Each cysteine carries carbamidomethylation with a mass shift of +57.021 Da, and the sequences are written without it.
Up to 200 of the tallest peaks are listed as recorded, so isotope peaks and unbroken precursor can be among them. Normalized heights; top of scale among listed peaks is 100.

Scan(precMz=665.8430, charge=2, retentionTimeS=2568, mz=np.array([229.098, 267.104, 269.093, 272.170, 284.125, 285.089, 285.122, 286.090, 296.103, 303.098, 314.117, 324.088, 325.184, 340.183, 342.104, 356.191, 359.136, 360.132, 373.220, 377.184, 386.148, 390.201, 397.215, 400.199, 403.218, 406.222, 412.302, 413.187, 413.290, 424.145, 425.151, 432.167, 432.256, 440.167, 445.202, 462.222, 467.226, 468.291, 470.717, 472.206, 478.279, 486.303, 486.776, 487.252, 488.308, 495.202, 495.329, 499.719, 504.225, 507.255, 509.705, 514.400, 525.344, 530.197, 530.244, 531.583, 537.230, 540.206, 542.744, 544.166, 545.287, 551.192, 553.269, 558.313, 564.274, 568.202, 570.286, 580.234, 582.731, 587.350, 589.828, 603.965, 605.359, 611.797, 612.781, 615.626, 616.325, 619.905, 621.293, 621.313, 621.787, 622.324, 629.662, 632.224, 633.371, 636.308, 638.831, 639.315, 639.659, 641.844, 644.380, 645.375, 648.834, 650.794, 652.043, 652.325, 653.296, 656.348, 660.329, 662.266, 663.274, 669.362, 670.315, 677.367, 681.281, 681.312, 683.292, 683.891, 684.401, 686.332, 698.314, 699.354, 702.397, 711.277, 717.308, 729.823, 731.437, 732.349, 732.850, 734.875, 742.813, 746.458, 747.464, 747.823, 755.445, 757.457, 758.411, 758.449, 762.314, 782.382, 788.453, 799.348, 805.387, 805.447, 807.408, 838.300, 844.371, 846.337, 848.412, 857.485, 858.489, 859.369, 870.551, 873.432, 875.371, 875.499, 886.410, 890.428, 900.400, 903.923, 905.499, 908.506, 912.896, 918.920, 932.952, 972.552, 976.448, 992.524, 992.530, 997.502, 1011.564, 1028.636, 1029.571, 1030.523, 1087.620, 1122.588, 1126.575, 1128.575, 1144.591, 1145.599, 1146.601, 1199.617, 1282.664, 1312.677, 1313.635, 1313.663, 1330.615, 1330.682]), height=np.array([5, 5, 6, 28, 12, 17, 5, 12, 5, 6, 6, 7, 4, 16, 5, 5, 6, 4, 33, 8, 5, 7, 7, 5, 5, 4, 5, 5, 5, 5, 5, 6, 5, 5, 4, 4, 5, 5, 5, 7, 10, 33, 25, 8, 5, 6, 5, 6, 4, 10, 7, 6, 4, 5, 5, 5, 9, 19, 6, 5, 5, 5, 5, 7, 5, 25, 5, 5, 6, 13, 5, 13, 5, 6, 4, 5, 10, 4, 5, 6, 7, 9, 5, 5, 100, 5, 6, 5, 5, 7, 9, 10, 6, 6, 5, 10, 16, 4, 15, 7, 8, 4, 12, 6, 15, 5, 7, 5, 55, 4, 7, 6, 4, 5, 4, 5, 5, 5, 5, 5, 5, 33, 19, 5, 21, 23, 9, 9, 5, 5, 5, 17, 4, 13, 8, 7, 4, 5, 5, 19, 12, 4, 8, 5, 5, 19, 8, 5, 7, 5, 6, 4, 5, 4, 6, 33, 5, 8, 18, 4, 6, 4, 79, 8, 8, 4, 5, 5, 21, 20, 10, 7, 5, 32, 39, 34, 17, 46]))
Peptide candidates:
1. WDGPELFLTPR: confident
Mods: none
Bond coverage: 9 of 10
Source protein: histidine kinase (CCNA_03675, A0A0H3CCT3)
Organism: Caulobacter vibrioides
Neutral mass: 1329.671 Da
Explained peaks:
272.170  y2 +PR
373.220  y3 +T
486.303  y4 +L
633.371  y5 +F
746.458  y6 +L
875.499  y7 +E
972.552  y8 +P
486.776  y8++
1029.571  y9 +G
1144.591  y10 +D
359.136  b3 +WDG
698.314  b6 +PEL
356.191  y3-NH3
468.291  y4-H2O
857.485  y7-H2O
1011.564  y9-H2O
1126.575  y10-H2O
670.315  a6
1330.682  precursor
284.125  internal GPE
390.201  internal ELF
487.252  internal PELF
747.464  y6 isotope
858.489  y7-H2O isotope
1145.599  y10 isotope
1146.601  y10 2nd isotope

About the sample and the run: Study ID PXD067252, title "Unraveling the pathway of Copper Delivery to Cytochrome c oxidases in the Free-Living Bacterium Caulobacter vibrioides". Taxonomy: Caulobacter vibrioides NA1000. The sample: strain: NA1000; material: whole cells. Proteins were subjected to digestion with trypsin. The instrument was timsTOF Pro.